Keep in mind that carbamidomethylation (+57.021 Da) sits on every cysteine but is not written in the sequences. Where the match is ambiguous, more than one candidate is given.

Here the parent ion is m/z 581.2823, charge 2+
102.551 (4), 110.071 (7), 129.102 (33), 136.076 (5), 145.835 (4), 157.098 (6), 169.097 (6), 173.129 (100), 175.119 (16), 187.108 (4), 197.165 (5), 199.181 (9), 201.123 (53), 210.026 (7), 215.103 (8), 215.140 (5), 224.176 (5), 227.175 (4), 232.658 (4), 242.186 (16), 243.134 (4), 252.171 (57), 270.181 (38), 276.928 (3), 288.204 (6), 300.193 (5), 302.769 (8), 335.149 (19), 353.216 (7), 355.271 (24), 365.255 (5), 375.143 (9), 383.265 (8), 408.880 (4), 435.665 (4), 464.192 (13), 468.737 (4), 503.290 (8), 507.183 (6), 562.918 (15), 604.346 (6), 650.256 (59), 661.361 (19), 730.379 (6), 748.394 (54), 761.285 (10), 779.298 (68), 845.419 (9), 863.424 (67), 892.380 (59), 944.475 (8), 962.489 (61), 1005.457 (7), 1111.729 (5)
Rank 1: K(fo)LLEGEECR
How sure: toss-up, 55%
Lower-ranked matches: (fo)-KLLEGEECR [long shot, 35%]
The fragments leave the site open.
Peak labels for the first candidate: 129.102 [a1] | 175.119 [y1] | 199.181 [internal LL-CO] | 215.140 [internal LE-CO] | 227.175 [internal LL] | 242.186 [a2] | 243.134 [internal LE] | 252.171 [b2-H2O] | 270.181 [b2] | 335.149 [y2] | 355.271 [a3] | 365.255 [b3-H2O] | 383.265 [b3] | 464.192 [y3] | 650.256 [y5] | 761.285 [y6-H2O] | 779.298 [y6] | 892.380 [y7] | 1005.457 [y8]

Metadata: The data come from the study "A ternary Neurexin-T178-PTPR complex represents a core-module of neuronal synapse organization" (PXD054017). The study's record names Mus musculus and Rattus norvegicus. Experimental condition: genotype: T178B knockdown (shRNA); treatment: affinity purification with anti-PTPRS; method: Q Exactive HF-X, HCD top25. Cleavage enzyme: trypsin.